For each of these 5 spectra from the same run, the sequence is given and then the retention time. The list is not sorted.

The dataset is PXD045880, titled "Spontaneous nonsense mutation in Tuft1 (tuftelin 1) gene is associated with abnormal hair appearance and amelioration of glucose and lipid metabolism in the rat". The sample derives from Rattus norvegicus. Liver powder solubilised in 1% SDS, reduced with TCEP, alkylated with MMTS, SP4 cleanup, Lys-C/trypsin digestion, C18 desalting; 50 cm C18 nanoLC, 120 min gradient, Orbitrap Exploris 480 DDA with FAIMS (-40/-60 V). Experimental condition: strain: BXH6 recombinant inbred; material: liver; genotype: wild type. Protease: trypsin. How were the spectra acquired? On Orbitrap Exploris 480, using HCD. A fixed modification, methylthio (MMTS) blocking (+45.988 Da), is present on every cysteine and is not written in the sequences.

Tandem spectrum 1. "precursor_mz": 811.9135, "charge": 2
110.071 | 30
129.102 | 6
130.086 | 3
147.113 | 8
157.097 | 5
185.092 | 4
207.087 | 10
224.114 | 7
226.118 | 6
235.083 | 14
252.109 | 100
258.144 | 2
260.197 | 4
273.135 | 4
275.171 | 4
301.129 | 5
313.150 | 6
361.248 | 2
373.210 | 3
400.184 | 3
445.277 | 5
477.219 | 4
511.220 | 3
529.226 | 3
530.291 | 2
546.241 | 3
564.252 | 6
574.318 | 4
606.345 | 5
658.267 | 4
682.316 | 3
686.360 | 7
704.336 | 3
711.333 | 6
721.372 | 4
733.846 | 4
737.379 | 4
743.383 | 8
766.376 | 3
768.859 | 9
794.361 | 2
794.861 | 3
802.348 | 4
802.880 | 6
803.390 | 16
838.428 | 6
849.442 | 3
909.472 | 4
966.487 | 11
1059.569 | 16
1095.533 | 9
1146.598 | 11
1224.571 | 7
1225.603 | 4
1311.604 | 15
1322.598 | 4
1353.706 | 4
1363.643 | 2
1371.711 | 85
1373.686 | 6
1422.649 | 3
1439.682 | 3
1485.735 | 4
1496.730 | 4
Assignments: [(147.113, "y1+ +K"), (260.197, "y2+ +L"), (361.248, "y3+ +T"), (606.345, "y6+ +SSA"), (721.372, "y7+ +D"), (849.442, "y8+ +Q"), (1059.569, "y10+ +PL"), (530.291, "y10++"), (1146.598, "y11+ +S"), (1371.711, "y13+ +PQ"), (686.360, "y13++"), (743.383, "y14++ +N"), (252.109, "b2+ +HN"), (477.219, "b4+ +PQ"), (564.252, "b5+ +S"), (1363.643, "b13+"), (682.316, "b13++"), (129.102, "y1-H2O+"), (130.086, "y1-NH3+"), (1353.706, "y13-H2O+"), (235.083, "b2-NH3+"), (546.241, "b5-H2O+"), (224.114, "a2+"), (803.390, "p-NH3++"), (157.097, "SP-CO internal"), (185.092, "SP internal"), (226.118, "PQ internal"), (313.150, "PQS internal"), (373.210, "SATL internal"), (110.071, "imm. H")]
Match: HNPQSPLQDSSATLK 99%
RT (min): 35.0

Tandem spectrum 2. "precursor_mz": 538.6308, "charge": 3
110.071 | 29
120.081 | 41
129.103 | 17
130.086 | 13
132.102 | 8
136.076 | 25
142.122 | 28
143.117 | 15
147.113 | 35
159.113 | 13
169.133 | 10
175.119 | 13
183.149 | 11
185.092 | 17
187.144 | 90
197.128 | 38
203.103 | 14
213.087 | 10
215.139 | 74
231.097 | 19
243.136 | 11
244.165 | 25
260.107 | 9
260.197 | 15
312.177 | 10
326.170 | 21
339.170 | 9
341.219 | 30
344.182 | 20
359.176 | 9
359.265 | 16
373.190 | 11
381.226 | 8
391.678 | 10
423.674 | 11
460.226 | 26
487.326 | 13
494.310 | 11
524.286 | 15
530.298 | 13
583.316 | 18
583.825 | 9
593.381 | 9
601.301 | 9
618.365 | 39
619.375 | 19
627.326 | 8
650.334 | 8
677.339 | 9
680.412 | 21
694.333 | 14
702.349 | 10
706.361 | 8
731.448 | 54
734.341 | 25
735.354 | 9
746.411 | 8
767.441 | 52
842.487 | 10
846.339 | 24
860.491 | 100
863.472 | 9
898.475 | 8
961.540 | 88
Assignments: [(147.113, "y1+ +K"), (244.165, "y2+ +P"), (381.226, "y3+ +H"), (494.310, "y4+ +I"), (593.381, "y5+ +V"), (680.412, "y6+ +S"), (767.441, "y7+ +S"), (530.298, "b5+"), (677.339, "b6+ +M(ox)"), (129.103, "y1-H2O+"), (130.086, "y1-NH3+"), (183.149, "a2+"), (110.071, "imm. H"), (120.081, "imm. F")]
Match: LPFTAM(ox)GISSVIHPK 99%
RT (min): 76.7

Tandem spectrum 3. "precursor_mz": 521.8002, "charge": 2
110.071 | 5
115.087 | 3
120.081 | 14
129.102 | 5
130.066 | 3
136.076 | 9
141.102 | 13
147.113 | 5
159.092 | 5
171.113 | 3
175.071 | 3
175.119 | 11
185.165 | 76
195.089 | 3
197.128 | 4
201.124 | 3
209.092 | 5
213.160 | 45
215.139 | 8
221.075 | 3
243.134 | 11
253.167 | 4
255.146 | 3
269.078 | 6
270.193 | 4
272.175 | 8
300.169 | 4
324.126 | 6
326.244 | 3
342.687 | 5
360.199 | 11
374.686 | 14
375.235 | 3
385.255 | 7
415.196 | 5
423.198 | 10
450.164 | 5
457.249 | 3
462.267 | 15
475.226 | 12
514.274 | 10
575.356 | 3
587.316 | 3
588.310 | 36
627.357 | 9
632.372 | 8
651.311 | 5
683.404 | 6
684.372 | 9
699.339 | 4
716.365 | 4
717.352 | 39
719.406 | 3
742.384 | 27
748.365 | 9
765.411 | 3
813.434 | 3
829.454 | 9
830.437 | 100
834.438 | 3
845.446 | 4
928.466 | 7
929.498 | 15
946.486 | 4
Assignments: [(175.119, "y1+ +R"), (360.199, "y3+ +NA"), (475.226, "y4+ +D"), (588.310, "y5+ +I"), (717.352, "y6+ +E"), (830.437, "y7+ +L"), (929.498, "y8+ +V"), (213.160, "b2+ +IV"), (326.244, "b3+ +L"), (683.404, "b6+ +EID"), (699.339, "y6-H2O+"), (185.165, "a2+"), (215.139, "LE-CO internal"), (243.134, "LE internal")]
Match: IVLEIDNAR 90%; or VILEIDNAR 5%
RT (min): 57.5

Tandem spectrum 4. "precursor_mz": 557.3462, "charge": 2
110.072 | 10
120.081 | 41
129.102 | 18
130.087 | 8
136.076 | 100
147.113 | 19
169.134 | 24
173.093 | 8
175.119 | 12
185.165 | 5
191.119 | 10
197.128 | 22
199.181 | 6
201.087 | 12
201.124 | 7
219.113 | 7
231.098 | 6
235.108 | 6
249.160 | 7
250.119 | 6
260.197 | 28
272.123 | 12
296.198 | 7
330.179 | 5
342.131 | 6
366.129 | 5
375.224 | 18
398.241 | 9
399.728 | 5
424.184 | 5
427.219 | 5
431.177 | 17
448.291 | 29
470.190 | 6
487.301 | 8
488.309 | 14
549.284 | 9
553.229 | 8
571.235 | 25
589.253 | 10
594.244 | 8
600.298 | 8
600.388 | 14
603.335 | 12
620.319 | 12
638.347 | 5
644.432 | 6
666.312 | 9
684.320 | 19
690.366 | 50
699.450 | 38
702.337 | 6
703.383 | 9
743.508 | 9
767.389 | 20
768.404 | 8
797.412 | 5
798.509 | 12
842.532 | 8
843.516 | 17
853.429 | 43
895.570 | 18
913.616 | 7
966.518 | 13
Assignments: [(175.119, "y1+ +R"), (487.301, "y4+ +QAL"), (600.388, "y5+ +L"), (699.450, "y6+ +V"), (798.509, "y7+ +V"), (895.570, "y8+ +P"), (448.291, "y8++"), (219.113, "b2+ +FA"), (191.119, "a2+"), (296.198, "PVV internal"), (120.081, "imm. F")]
Match: FAPVVLQALR 99%
RT (min): 85.6

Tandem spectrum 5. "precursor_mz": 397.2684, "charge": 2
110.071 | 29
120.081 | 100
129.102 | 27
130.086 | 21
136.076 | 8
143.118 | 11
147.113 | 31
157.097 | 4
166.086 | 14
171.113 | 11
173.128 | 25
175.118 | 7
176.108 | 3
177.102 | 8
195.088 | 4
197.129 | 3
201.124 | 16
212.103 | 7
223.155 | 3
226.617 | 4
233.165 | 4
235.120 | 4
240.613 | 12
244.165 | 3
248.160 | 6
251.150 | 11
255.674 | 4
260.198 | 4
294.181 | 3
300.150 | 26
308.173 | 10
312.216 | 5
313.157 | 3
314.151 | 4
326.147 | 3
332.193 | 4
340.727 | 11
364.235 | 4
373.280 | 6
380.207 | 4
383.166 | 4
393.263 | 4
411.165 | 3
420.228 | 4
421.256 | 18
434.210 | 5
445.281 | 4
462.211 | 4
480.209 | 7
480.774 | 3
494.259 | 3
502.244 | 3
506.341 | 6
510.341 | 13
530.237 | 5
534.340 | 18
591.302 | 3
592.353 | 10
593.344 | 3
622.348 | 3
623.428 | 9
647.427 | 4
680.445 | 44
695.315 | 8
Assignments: [(147.113, "y1+ +K"), (260.198, "y2+ +L"), (373.280, "y3+ +L"), (510.341, "y4+ +H"), (255.674, "y4++"), (623.428, "y5+ +L"), (312.216, "y5++"), (680.445, "y6+ +G"), (340.727, "y6++"), (171.113, "b2+ +LG"), (421.256, "b4+ +LH"), (534.340, "b5+ +L"), (647.427, "b6+ +L"), (129.102, "y1-H2O+"), (130.086, "y1-NH3+"), (143.118, "a2+"), (393.263, "a4+"), (308.173, "GLH internal"), (364.235, "LHL internal"), (110.071, "imm. H")]
Match: LGLHLLK 99%
RT (min): 48.2